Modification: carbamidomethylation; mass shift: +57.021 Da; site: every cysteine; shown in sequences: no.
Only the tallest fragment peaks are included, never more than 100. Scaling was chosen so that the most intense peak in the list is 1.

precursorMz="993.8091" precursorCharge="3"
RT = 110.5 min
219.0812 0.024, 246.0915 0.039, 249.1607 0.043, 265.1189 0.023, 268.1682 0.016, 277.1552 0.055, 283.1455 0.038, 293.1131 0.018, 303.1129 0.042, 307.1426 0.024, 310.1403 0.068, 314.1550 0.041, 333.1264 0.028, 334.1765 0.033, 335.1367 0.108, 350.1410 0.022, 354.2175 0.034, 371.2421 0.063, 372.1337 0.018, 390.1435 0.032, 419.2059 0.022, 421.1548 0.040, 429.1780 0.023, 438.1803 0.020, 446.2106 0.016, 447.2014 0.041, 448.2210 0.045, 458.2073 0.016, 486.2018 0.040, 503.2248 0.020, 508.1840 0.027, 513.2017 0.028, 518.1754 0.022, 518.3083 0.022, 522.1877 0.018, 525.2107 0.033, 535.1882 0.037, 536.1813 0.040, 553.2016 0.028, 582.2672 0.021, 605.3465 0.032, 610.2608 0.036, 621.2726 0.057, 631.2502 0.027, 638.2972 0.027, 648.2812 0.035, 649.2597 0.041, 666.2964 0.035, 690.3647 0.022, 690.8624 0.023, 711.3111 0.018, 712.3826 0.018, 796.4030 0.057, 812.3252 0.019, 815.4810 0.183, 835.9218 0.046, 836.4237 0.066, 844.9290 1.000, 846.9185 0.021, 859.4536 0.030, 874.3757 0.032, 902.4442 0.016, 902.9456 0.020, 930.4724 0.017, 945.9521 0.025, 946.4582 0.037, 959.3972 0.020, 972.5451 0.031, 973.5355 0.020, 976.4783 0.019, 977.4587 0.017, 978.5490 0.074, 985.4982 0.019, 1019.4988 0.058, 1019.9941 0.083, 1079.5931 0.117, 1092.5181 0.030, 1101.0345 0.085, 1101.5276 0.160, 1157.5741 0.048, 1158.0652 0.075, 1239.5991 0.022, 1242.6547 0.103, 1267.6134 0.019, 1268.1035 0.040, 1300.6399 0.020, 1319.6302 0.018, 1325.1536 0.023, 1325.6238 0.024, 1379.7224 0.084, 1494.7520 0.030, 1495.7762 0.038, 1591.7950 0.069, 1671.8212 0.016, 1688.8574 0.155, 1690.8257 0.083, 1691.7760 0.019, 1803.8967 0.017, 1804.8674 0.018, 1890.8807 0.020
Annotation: y3 (371.2421); y4 (518.3083); y5 (605.3465); y7 (815.4810); y8 (978.5490); y9 (1079.5931); y10 (1242.6547); y11 (1379.7224); y11++ (690.3647); y12 (1494.7520); y13 (1591.7950); y13++ (796.4030); y14 (1688.8574); y14++ (844.9290); y15 (1803.8967); y15++ (902.4442); y16++ (945.9521); y17++ (1019.4988); y18++ (1101.0345); y19++ (1157.5741); y21++ (1267.6134); b4 (446.2106); b5 (503.2248); b6 (666.2964); y3-NH3 (354.2175); y14-NH3 (1671.8212); y14-H2O++ (835.9218); y14-NH3++ (836.4237); y18-NH3++ (1092.5181); b3-H2O (314.1550); b4-NH3 (429.1780); b5-NH3 (486.2018); b6-H2O (648.2812); b6-NH3 (649.2597); a6 (638.2972); internal-SM (219.0812); internal-MN (246.0915); internal-YI-CO (249.1607); internal-YT (265.1189); internal-YI (277.1552); internal-MNG (303.1129); internal-DPP (310.1403); internal-SMN (333.1264); internal-GYI (334.1765); internal-NGY (335.1367); internal-SMNG (390.1435); internal-PPDH (447.2014); internal-NGYI (448.2210); internal-YFSD (513.2017); internal-PPDHYT (711.3111); y11++ 13C (690.8624); y15++ 13C (902.9456); y16++ 13C (946.4582); y17++ 13C (1019.9941); y18++ 13C (1101.5276)
Leading candidate: ISMNGYIYFSDPPDHYTYPLSFPVR (confidence 0.99)
Modifications: none
Chemical formula: C141H195N31O39S
Error: +3.5 ppm
Cleavages seen: 18 of 24
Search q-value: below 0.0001
Observed mass: 2978.405 Da

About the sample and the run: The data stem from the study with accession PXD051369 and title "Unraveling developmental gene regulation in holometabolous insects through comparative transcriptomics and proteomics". The sample material stems from Bombyx mori. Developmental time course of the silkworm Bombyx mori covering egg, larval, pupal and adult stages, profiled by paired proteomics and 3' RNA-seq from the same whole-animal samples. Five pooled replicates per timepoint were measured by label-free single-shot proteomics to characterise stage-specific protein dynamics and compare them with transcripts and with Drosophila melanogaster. Sample conditions: material: whole animal; time: pupa, day 3 post-pupation; stage: pupa. The peptides come from proteins digested with trypsin. Mass spectrometer Orbitrap Exploris 480, fragmentation HCD.